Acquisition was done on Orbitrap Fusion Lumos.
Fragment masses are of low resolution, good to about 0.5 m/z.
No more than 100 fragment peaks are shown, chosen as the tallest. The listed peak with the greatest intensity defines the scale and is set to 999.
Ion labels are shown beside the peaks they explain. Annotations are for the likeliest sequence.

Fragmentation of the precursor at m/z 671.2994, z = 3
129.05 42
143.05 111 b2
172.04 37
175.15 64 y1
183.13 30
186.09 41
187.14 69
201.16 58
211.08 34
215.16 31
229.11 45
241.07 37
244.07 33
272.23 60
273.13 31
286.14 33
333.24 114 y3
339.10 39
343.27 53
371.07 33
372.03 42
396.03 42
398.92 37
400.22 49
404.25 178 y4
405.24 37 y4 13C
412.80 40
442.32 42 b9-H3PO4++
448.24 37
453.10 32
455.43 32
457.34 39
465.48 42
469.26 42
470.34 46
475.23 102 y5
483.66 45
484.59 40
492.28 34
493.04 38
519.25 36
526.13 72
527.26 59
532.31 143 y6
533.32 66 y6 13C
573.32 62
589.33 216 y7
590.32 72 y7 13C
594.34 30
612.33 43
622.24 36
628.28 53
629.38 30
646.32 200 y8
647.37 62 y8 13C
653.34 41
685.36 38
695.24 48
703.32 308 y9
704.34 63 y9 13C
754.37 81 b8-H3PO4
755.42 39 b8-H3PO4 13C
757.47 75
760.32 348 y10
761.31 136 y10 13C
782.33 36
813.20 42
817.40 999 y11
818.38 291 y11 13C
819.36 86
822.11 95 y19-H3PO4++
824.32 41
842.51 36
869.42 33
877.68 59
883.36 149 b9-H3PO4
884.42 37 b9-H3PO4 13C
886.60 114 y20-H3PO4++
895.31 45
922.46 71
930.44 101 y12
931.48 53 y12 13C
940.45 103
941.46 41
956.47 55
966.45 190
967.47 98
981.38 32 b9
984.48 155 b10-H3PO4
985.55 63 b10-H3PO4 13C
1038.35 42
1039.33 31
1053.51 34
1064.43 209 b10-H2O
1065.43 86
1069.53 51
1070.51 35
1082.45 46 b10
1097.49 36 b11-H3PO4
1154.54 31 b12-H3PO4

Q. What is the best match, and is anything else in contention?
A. AAEEARGS[+79.9663]ETLGGGGGGAAGTR (confident, 99%)

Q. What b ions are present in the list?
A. b2, b9 and b10.

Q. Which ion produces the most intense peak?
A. m/z 817.40, ion y11, the last 11 residues (GGGGGGAAGTR), charge 1+.

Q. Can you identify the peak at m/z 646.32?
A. Assignment for m/z 646.32: y8, i.e. the last 8 residues (GGGAAGTR), charge 1+.

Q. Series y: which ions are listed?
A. y1, y3, y4, y5, y6, y7, y8, y9, y10, y11 and y12.